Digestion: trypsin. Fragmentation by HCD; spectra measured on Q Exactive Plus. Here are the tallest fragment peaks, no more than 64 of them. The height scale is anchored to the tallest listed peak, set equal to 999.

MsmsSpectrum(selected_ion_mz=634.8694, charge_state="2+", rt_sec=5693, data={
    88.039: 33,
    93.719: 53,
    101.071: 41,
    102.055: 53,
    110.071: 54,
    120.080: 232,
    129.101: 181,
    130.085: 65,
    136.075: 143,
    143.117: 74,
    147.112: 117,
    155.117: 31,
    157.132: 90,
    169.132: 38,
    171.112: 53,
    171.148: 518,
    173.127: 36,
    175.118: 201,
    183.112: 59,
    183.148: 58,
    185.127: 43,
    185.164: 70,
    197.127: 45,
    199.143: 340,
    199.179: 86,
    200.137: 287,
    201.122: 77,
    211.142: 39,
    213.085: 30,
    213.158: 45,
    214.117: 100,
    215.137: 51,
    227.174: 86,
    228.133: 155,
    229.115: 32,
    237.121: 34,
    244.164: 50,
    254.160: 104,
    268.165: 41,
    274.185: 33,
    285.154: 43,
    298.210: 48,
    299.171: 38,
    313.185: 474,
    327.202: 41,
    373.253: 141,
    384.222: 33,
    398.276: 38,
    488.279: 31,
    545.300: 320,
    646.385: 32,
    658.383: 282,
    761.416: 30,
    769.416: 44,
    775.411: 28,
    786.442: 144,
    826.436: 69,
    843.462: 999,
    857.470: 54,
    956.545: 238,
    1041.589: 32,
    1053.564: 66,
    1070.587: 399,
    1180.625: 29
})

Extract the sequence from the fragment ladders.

Precursor m/z 634.8694 at 2+ works out to 1267.724 Da neutral mass.

y ladder from the C-terminus, baseline water + proton = 19.018:
y1 175.118: +156.100 = R
y2 274.185: +99.067 = V
y3 373.253: +99.068 = V
y4 488.279: +115.026 = D
y5 545.300: +57.021 = G
y6 658.383: +113.083 = L/I
y7 786.442: +128.059 = Q
y8 843.462: +57.020 = G
y9 956.545: +113.083 = L/I
y10 1070.587: +114.042 = N
Last y ion to MH+: 198.14 = maybe V + V

Starting from a proton (1.007), the b series reads from the N-terminus:
b2 199.143: +198.136 = maybe V + V
b3 313.185: +114.042 = N

That gives [gap 198.136]NLGQLGDVVR; these steps do not settle the rest. I and L are not distinguished.

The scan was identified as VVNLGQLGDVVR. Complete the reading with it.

- VV: calculated 198.137, observed 198.136
Its calculated mass is 1267.725 Da, and the precursor gives 1267.724.

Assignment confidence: almost certain, 99%
Peak assignments:
- 175.118: y1
- 274.185: y2
- 373.253: y3
- 488.279: y4
- 545.300: y5
- 658.383: y6
- 786.442: y7
- 843.462: y8
- 956.545: y9
- 1070.587: y10
- 199.143: b2
- 313.185: b3
- 769.416: y7-NH3
- 826.436: y8-NH3
- 1053.564: y10-NH3
- 171.148: a2
- 143.117: internal-LG-CO
- 171.112: internal-LG
- 200.137: internal-NL-CO
- 214.117: internal-VN
- 228.133: internal-NL
- 285.154: internal-NLG
- 299.171: internal-LGQ
- 327.202: internal-VNL
- 384.222: internal-VNLG
- 88.039: Imm-D
- 101.071: Imm-Q